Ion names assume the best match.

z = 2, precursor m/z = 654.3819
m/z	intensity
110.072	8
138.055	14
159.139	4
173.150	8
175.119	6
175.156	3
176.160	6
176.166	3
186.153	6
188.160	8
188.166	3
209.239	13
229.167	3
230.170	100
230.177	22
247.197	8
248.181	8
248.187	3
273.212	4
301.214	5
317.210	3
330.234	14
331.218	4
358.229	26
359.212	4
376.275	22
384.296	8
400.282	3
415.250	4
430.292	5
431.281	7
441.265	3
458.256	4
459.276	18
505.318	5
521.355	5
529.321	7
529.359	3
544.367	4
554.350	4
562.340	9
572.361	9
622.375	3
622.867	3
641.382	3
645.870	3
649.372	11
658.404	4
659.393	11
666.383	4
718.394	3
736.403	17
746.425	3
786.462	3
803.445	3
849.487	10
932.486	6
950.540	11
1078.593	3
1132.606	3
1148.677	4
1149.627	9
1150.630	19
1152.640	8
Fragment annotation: tag ion 230.170 | b1 358.229 | y1 376.275 | b2 459.276 | y5 736.403 | a1 330.234 | b4 659.393 | y7 950.540 | y4 649.372 | y6 849.487 | y3 562.340 | b3 572.361 | a2 431.281 | b7 932.486 | y2 505.318 | a3 544.367 | b3-H2O 554.350 | b6 803.445 | y5-H2O 718.394 | b5 746.425 | parent-NH3^2 645.870 | b2-H2O 441.265 | b4-H2O 641.382
Peptide: (tmt)-QTLSSGEK(tmt)
Posterior probability: 0.99
Alternatives: n/a
Mods: a TMT 6/10/11-plex tag on the N-terminus and a TMT 6/10/11-plex tag on K8
Precursor mass error: -0.4 ppm
Share of listed intensity explained: 55%
Bonds covered: 7 of 7
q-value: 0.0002
Neutral mass: 1306.749 Da
Stretches of unproven order: none

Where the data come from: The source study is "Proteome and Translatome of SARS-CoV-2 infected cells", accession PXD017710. This one is from Homo sapiens. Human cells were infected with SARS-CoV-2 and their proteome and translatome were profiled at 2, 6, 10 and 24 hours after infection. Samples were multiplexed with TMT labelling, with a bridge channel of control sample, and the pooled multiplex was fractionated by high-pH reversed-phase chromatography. The proteins were cleaved with trypsin. Instrument used: Q Exactive HF. Fragmentation used: HCD.